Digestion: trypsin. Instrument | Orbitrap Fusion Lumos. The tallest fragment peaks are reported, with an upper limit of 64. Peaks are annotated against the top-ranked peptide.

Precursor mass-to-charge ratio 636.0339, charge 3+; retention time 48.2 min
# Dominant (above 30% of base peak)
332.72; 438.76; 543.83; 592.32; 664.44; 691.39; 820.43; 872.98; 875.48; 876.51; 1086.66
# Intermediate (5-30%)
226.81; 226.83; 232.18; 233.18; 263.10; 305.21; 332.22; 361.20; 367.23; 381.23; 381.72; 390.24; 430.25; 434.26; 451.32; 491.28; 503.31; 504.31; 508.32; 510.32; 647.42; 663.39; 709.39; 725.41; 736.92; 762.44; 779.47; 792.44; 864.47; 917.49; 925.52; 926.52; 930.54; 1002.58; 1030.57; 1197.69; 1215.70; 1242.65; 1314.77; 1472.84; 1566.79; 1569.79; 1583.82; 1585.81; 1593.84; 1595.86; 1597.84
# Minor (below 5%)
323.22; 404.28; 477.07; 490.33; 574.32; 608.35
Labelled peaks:
y3^2+	332.72
b5	820.43
y7^2+	543.83
y5	876.51
y3	664.44
y7	1086.66
b4	691.39
y5^2+	438.76
b3	592.32
b9	1242.65
y4	779.47
y11^2+	736.92
b7	1030.57
b1	434.26
y4^2+	390.24
y5-NH3^2+	430.25
cleaved tag	305.21
b6	917.49
y4-NH3^2+	381.72
y8	1215.70
b2	491.28
a5	792.44
y4-NH3	762.44
a7	1002.58
y11	1472.84
y8-H2O	1197.69
y9	1314.77
y3-NH3	647.42
b3-H2O	574.32
y8^2+	608.35
int GK[+304.2071]	490.33
Sequence: [+304.2071]-EGTVEPLPN[+0.9840]GK[+304.2071]R
How sure: 0.99
Modified residues: a TMTpro tag on the N-terminus, deamidation on N9 and a TMTpro tag on K11; Molecular formula: C71[13C]14H142N18[15N]4O26; Theoretical neutral mass: 1905.0817 Da; Precursor error: -0.9 ppm; Intensity explained: 61%; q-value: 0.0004